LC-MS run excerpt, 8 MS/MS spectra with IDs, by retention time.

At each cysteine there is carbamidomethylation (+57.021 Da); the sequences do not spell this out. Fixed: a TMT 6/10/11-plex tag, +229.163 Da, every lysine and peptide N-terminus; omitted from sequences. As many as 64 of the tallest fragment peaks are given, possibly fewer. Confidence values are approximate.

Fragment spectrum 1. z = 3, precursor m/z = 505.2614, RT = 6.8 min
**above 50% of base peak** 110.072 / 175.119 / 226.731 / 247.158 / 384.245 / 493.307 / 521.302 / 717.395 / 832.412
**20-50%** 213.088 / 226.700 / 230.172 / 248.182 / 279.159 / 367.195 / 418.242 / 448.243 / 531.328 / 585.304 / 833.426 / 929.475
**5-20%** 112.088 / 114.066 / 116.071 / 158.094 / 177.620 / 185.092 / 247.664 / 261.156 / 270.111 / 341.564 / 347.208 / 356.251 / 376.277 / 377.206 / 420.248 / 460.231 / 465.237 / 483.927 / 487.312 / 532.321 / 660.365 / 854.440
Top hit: M[Oxidation]AHPDGELATAR
Match confidence: secure
Calculated monoisotopic mass: 1512.7558 Da
Precursor neutral mass: 1512.762 Da
Order not shown by the fragments: T10-A11
Peak identities:
- y1, 175.12
- y3, 347.21
- y4, 418.24
- y5, 531.33
- y6, 660.37
- y7, 717.40
- y8, 832.41
- y9, 929.48
- y9 2+, 465.24
- b1, 377.21
- b2, 448.24
- b3, 585.30
- y1-NH3, 158.09
- b2-CH4SO, 384.25
- b3-CH4SO, 521.30
- a2, 420.25
- parent-CH4SO 3+, 483.93
- PD-CO internal, 185.09
- PD internal, 213.09
- PDG internal, 270.11
- immonium H, 110.07
- immonium R-NH3, 112.09
- whole tag, 230.17
- y8 iso1, 833.43

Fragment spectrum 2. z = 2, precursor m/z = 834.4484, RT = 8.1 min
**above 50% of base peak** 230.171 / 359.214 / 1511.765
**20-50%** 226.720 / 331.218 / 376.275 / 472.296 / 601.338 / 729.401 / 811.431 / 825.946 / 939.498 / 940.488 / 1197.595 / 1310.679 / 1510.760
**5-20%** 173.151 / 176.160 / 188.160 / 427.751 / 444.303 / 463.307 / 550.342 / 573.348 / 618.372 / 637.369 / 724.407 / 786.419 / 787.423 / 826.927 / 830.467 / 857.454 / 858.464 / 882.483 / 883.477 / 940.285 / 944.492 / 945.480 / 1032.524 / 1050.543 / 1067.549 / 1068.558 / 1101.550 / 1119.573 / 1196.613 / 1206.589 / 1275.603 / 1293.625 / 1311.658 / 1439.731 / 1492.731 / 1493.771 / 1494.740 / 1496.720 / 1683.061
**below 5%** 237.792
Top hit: EIEQGASSSSSK
Match confidence: probable
Calculated monoisotopic mass: 1666.8779 Da
Precursor neutral mass: 1666.882 Da
Order not shown by the fragments: none
Peak identities:
- y1, 376.28
- y2, 463.31
- y3, 550.34
- y4, 637.37
- y5, 724.41
- y6, 811.43
- y7, 882.48
- y8, 939.50
- y9, 1067.55
- y10, 1196.61
- b1, 359.21
- b2, 472.30
- b3, 601.34
- b4, 729.40
- b5, 786.42
- b6, 857.45
- b7, 944.49
- y9-NH3, 1050.54
- b9-NH3, 1101.55
- b11-NH3, 1275.60
- a1, 331.22
- a2, 444.30
- a3, 573.35
- parent-NH3 2+, 825.95
- whole tag, 230.17
- b7 iso1, 945.48

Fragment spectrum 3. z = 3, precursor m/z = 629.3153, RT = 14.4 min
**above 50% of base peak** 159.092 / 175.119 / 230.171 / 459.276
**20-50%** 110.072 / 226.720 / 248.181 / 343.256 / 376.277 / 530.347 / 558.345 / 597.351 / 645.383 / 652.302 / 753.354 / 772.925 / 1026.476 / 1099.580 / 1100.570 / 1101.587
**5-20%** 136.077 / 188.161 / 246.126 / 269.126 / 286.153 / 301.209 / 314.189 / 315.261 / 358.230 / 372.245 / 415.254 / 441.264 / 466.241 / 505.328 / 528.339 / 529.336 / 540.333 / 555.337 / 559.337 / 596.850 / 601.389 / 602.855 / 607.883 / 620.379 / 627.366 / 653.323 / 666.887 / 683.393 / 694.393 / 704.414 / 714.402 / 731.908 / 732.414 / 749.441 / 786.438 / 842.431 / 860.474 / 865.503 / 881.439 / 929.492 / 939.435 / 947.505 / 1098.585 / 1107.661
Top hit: AASVSSQSWTGEYQR
Match confidence: probable
Calculated monoisotopic mass: 1884.9169 Da
Precursor neutral mass: 1884.924 Da
Order not shown by the fragments: G11-E12, Y13-Q14
Peak identities:
- y1, 175.12
- y3, 466.24
- y5, 652.30
- y6, 753.35
- y7, 939.44
- y8, 1026.48
- b1, 301.21
- b2, 372.25
- b3, 459.28
- b4, 558.35
- b5, 645.38
- b6, 732.41
- b7, 860.47
- b8, 947.51
- y2-NH3, 286.15
- b3-H2O, 441.26
- b4-H2O, 540.33
- b5-H2O, 627.37
- b6-H2O, 714.40
- b8-H2O, 929.49
- a4, 530.35
- a6, 704.41
- immonium Y, 136.08
- immonium W, 159.09
- whole tag, 230.17

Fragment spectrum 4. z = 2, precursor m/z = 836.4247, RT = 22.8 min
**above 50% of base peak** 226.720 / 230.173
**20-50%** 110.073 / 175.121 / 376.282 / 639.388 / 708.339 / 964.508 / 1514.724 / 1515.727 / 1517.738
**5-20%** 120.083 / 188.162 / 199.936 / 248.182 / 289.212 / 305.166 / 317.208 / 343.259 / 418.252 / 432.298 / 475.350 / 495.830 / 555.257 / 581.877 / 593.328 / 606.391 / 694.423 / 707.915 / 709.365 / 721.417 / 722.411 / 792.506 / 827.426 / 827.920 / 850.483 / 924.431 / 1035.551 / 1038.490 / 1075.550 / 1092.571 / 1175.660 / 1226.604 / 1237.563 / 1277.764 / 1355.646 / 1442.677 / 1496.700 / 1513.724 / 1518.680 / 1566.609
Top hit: SEFDESNAQIFR
Match confidence: secure
Calculated monoisotopic mass: 1670.8103 Da
Precursor neutral mass: 1670.835 Da
Order not shown by the fragments: E5-S6, A8-Q9, I10-F11
Peak identities:
- y1, 175.12
- y8, 964.51
- y10, 1226.60
- y11, 1355.65
- b1, 317.21
- b3, 593.33
- b4, 708.34
- b6, 924.43
- b7, 1038.49
- b9, 1237.56
- y2-NH3, 305.17
- a1, 289.21
- a2, 418.25
- parent-H2O 2+, 827.43
- parent-NH3 2+, 827.92
- immonium F, 120.08
- whole tag, 230.17

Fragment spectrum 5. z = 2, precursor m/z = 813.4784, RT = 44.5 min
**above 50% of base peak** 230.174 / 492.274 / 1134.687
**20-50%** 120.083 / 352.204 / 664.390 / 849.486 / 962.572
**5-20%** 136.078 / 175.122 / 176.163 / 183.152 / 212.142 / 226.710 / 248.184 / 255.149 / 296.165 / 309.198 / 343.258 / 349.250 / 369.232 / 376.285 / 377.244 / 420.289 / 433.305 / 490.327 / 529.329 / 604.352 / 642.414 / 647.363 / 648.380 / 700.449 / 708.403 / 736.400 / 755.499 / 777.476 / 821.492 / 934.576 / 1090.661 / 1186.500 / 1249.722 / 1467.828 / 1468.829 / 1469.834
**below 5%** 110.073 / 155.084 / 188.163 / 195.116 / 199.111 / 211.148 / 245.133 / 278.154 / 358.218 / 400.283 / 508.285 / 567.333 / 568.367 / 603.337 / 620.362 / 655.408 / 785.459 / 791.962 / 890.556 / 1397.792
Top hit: FDPFLLPPTPPR
Match confidence: secure
Calculated monoisotopic mass: 1624.9180 Da
Precursor neutral mass: 1624.942 Da
Order not shown by the fragments: P3-F4, P8-T9
Peak identities:
- y1, 175.12
- y3, 369.23
- y5, 567.33
- y6, 664.39
- y7, 777.48
- y8, 890.56
- y10, 1134.69
- y11, 1249.72
- b1, 377.24
- b2, 492.27
- b4, 736.40
- b5, 849.49
- b6, 962.57
- y2-NH3, 255.15
- y3-NH3, 352.20
- y6-NH3, 647.36
- a1, 349.25
- a4, 708.40
- a5, 821.49
- a6, 934.58
- LP-CO internal, 183.15
- PP internal, 195.12
- PT internal, 199.11
- LP internal, 211.15
- PF internal, 245.13
- PPT-H2O internal, 278.15
- PPT internal, 296.17
- PFL internal, 358.22
- PFLLP internal, 568.37
- immonium F, 120.08
- whole tag, 230.17

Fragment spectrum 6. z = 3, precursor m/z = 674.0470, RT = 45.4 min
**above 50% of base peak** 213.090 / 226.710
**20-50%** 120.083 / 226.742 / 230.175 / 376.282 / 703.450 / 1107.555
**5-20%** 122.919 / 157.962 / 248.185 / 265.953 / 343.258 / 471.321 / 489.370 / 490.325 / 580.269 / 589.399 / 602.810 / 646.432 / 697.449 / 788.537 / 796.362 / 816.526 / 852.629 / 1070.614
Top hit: IFVGGLPPTLTDEEFR
Match confidence: secure
Calculated monoisotopic mass: 2019.0880 Da
Precursor neutral mass: 2019.119 Da
Order not shown by the fragments: P8-L10, T11-D12, E13-R16
Peak identities:
- y4, 580.27
- y6, 796.36
- y9, 1107.56
- y10 2+, 602.81
- b1, 343.26
- b2, 490.33
- b3, 589.40
- b4, 646.43
- b5, 703.45
- b6, 816.53
- a6, 788.54
- immonium F, 120.08
- whole tag, 230.18

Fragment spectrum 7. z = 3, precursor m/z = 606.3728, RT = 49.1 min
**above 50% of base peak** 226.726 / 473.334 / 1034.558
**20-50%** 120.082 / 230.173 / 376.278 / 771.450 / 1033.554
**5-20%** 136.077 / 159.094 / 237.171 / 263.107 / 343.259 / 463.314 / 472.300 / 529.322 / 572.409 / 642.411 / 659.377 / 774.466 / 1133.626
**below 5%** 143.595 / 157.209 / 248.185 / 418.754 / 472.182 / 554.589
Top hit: LEGLEFDVLVPK
Match confidence: secure
Calculated monoisotopic mass: 1816.0752 Da
Precursor neutral mass: 1816.097 Da
Order not shown by the fragments: F6-D7, V8-L9
Peak identities:
- y1, 376.28
- y2, 473.33
- y2 2+, 237.17
- y3, 572.41
- b1, 343.26
- b2, 472.30
- b3, 529.32
- b4, 642.41
- b5, 771.45
- b7, 1033.55
- FD internal, 263.11
- immonium F, 120.08
- whole tag, 230.17

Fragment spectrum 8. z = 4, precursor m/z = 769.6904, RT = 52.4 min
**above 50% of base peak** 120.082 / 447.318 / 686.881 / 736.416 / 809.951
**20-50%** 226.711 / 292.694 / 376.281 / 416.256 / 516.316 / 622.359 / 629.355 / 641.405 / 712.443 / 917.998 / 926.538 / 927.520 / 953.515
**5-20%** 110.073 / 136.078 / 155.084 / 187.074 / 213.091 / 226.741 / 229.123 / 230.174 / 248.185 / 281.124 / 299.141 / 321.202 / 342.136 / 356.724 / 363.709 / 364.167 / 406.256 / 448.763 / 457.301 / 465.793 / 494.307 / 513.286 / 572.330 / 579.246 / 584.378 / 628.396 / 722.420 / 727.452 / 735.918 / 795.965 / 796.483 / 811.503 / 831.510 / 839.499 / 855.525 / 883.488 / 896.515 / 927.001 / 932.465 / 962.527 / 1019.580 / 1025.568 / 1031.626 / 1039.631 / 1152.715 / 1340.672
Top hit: EKDVTPDEVFFSALIDVAGHAK
Match confidence: secure
Calculated monoisotopic mass: 3074.6897 Da
Precursor neutral mass: 3074.732 Da
Order not shown by the fragments: E1-D3, P6-D7
Peak identities:
- y1, 376.28
- y2, 447.32
- y3, 584.38
- y3 2+, 292.69
- y4, 641.41
- y4 2+, 321.20
- y5, 712.44
- y5 2+, 356.72
- y6, 811.50
- y6 2+, 406.26
- y7, 926.54
- y8, 1039.63
- y9, 1152.72
- b3, 831.51
- b3 2+, 416.26
- b4 2+, 465.79
- b5, 1031.63
- b5 2+, 516.32
- b7 2+, 622.36
- b8 2+, 686.88
- b9 2+, 736.42
- b10 2+, 809.95
- b11 2+, 883.49
- b12 2+, 927.00
- b13 2+, 962.53
- b12-H2O 2+, 918.00
- b13-H2O 2+, 953.52
- PD internal, 213.09
- EV internal, 229.12
- PDE internal, 342.14
- immonium H, 110.07
- immonium F, 120.08
- whole tag, 230.17

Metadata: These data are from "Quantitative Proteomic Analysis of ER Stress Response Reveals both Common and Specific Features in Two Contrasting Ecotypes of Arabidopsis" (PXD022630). Biological source: Arabidopsis thaliana. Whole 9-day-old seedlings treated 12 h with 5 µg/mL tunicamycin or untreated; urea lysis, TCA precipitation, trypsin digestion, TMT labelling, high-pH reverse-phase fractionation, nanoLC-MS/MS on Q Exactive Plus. Protease used: trypsin. Fragmentation method: HCD.